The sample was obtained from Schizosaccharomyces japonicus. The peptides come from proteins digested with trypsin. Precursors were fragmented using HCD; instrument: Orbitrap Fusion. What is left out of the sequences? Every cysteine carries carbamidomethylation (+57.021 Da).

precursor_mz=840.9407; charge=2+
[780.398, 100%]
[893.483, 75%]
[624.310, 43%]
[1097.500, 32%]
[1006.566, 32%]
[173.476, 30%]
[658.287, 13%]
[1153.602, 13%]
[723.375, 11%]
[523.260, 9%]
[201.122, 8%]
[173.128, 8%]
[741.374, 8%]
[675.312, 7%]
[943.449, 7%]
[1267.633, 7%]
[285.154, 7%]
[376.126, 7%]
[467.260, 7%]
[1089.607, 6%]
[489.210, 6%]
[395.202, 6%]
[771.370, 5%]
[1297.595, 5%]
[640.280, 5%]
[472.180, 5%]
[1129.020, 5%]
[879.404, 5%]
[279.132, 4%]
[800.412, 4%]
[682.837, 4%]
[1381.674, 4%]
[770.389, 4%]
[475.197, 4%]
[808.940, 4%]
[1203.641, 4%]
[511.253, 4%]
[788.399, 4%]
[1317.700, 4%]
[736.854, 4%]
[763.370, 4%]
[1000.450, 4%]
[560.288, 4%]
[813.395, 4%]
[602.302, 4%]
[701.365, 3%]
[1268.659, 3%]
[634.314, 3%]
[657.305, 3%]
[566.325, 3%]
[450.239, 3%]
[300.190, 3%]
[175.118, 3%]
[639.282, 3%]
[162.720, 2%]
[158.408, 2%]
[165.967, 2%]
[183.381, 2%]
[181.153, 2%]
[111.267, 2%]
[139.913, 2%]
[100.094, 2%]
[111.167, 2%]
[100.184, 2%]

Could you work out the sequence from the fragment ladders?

Precursor m/z 840.9407, charge 2+, neutral mass 1679.867 Da.

y series from the C-terminal end, starting value H2O + H+ (19.018):
y1 175.118: +156.100 = R
y3 395.202: +220.084 = maybe G + Y; order not shown
y4 523.260: +128.058 = Q
y5 624.310: +101.050 = T
y6 723.375: +99.065 = V
y7 780.398: +57.023 = G
y8 893.483: +113.085 = L/I
y9 1006.566: +113.083 = L/I
y10 1153.602: +147.036 = M(+15.99)
y11 1267.633: +114.031 = N
y12 1381.674: +114.041 = N
From the end of the y ladder to the whole peptide (MH+): 299.20 = a stretch that the mass alone does not identify

b ladder, starting at 1.007 for a proton, read from the N-terminus:
b2 201.122: +200.115 = maybe L/I + S, or T + V; order not shown
b3 300.190: +99.068 = V
b ion 675.312: +375.122 = a stretch that the mass alone does not identify
b ion 788.399: +113.087 = L/I

Putting the steps together: <200.115>VNNM[Oxidation]LLGVTQ<220.084>R. This is not a full sequence. L is written for L/I.

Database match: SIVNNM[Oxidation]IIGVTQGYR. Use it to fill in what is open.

The gap of 200.115 is SI, calculated 200.116.
The gap of 220.084 is GY, calculated 220.085.
Peptide mass: 1679.866 Da (calculated).

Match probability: 99%
Ion assignments: y1+ (175.118) | y3+ (395.202) | y4+ (523.260) | y5+ (624.310) | y6+ (723.375) | y7+ (780.398) | y8+ (893.483) | y9+ (1006.566) | y10+ (1153.602) | y11+ (1267.633) | y12+ (1381.674) | b2+ (201.122) | b3+ (300.190) | b6+ (675.312) | b7+ (788.399) | y7-NH3+ (763.370) | y10-CH4SO+ (1089.607) | y11-CH4SO+ (1203.641) | y12-NH3++ (682.837) | b5-NH3+ (511.253) | b6-H2O+ (657.305) | b6-NH3+ (658.287) | b7-H2O+ (770.389) | b7-NH3+ (771.370) | b12-H2O+ (1268.659) | a2+ (173.128) | prec-CH4SO++ (808.940) | int. NNM[Oxidation] (376.126) | int. VNNM[Oxidation] (475.197) | int. NNM[Oxidation]I (489.210)